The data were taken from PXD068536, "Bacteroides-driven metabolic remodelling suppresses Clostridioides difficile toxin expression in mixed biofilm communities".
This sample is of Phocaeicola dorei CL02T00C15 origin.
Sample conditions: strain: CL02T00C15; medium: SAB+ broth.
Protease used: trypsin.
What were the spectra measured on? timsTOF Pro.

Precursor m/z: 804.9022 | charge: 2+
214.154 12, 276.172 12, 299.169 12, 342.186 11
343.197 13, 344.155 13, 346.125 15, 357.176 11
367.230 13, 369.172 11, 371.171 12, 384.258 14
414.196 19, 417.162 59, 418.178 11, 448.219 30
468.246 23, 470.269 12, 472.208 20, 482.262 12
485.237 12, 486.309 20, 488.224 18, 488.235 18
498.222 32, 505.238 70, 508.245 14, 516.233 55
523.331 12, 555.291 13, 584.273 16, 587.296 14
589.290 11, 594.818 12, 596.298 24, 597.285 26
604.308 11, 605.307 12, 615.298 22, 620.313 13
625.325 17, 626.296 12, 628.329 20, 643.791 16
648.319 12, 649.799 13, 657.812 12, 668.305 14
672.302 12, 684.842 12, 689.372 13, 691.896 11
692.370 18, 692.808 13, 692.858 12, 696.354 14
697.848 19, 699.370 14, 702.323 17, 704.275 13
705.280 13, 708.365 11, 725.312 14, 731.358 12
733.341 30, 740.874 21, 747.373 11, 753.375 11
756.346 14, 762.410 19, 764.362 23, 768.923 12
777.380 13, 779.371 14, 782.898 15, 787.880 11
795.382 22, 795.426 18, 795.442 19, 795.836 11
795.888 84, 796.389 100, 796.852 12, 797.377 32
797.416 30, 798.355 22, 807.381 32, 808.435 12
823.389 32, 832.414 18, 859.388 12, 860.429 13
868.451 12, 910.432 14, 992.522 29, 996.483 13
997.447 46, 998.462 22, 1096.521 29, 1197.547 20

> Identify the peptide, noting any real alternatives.
QIGISDYVEVSQDR [98%]

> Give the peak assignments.
214.154 is a2, 299.169 is b3, 482.262 is b5-NH3, 505.238 is y4, 596.298 is b6-H2O, 597.285 is b6-NH3, 604.308 is y5, 733.341 is y6, 740.874 is y13++, 777.380 is b7, 795.888 is p-H2O++, 796.389 is p-NH3++, 832.414 is y7, 1197.547 is y10

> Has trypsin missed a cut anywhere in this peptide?
Zero missed sites.

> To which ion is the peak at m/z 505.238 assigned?
The ion y4 gives the peak at m/z 505.238; it corresponds to the last 4 residues (SQDR), charge 1+.

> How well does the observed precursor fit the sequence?
That is an error of +6.7 ppm, since the calculated m/z is 804.8968.

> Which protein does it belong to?
MaoC family dehydratase (FSA04_20985, A0A5C6JZD4), residues 19 to 32; the same sequence is also encoded elsewhere (other genes: 1).